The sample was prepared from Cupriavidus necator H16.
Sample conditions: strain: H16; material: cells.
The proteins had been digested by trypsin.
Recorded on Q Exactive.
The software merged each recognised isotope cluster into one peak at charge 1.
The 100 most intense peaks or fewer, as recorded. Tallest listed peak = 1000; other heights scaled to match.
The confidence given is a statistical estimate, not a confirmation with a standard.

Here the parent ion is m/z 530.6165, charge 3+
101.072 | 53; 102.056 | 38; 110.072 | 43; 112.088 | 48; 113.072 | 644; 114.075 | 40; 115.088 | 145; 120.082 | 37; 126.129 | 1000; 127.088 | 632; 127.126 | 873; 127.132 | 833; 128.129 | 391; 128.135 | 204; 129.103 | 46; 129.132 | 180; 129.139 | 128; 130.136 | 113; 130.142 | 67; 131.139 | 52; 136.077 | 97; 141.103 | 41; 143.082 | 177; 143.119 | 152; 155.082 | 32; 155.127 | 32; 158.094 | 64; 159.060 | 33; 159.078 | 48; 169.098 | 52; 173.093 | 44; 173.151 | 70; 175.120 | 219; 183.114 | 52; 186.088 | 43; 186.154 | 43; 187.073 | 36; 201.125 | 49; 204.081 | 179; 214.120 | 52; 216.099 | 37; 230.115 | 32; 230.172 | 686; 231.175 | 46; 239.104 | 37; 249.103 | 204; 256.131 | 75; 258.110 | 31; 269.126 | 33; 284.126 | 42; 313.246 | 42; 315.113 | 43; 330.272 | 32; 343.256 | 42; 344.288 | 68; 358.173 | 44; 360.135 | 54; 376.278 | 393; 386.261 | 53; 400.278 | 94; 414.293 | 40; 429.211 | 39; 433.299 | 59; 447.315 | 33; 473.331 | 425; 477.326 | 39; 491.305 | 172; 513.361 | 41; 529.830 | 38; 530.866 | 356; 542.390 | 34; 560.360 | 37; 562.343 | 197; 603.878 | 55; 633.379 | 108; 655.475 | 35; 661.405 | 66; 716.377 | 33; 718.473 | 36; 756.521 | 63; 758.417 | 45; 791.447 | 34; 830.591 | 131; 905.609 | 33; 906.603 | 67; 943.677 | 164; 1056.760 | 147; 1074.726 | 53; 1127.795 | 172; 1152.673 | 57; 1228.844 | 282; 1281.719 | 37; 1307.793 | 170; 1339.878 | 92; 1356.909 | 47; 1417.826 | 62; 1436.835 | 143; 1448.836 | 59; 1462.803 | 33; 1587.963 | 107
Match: AAASGAAADLSAAADK[+229.1629]
Conf.: confident
Theoretical neutral mass: 1588.8260 Da | Precursor mass error: +1.1 ppm | Share of listed intensity explained: 46% | Backbone bonds with an ion: 9 of 15 | Taxon: Cupriavidus necator | Neutral mass: 1588.828 Da
Matched peaks:
115.088 a(2)
126.129 tag reporter
127.126 tag reporter
127.132 tag reporter
128.129 tag reporter
128.135 tag reporter
129.132 tag reporter
129.139 tag reporter
130.136 tag reporter
130.142 tag reporter
131.139 tag reporter
143.082 b(2)
214.120 b(3)
230.172 whole tag
231.175 whole tag iso1
358.173 b(5)
376.278 y(1)
429.211 b(6)
491.305 y(2)
562.343 y(3)
633.379 y(4)
791.447 y(6)